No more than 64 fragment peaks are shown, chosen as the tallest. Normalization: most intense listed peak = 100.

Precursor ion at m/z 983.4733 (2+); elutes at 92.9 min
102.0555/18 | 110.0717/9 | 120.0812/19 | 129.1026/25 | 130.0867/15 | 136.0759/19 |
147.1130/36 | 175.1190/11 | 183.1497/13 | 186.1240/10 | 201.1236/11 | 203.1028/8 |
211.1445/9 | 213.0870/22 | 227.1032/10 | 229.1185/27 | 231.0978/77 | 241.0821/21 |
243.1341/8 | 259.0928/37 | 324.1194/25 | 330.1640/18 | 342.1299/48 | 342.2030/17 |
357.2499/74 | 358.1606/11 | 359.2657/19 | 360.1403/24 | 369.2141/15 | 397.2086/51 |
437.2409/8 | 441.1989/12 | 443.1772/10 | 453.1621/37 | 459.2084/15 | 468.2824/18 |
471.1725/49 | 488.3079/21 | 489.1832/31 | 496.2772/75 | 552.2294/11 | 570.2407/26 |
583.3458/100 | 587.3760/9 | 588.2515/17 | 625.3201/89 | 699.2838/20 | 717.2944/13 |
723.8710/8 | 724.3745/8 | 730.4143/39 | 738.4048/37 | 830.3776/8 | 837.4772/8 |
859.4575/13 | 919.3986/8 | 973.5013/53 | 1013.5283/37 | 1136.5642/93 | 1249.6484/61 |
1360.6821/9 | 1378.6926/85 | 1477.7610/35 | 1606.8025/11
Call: Q[Deamidated]ETEVELYNEFPEPIK
Estimated probability: 99%
PTMs: deamidation on Q1
Calculated mass: 1964.9255 Da
Protein's organism: Homo sapiens
Fragment ions:
y1+ 147.11
y3+ 357.25
y5+ 583.35
y6+ 730.41
y7+ 859.46
y8+ 973.50
y9+ 1136.56
y10+ 1249.65
y11+ 1378.69
y12+ 1477.76
y13+ 1606.80
b2+ 259.09
b3+ 360.14
b4+ 489.18
b5+ 588.25
b6+ 717.29
b7+ 830.38
y1-H2O+ 129.10
y1-NH3+ 130.09
y4-H2O+ 468.28
y11-H2O+ 1360.68
b2-H2O+ 241.08
b3-H2O+ 342.13
b4-H2O+ 471.17
b5-H2O+ 570.24
b6-H2O+ 699.28
a1+ 102.06
a2+ 231.10
int PI-CO 183.15
int EV-CO 201.12
int PI 211.14
int PE 227.10
int EV 229.12
int EL 243.13
int TEV 330.16
int VEL 342.20
int EVE 358.16
int PEPI 437.24
int ETEV 459.21
Imm-F 120.08
Imm-Y 136.08

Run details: Species of origin: Homo sapiens. Sample details: material: saliva; clinical group: healthy; fraction: 5. The digest was prepared with trypsin. The data were collected using HCD fragmentation.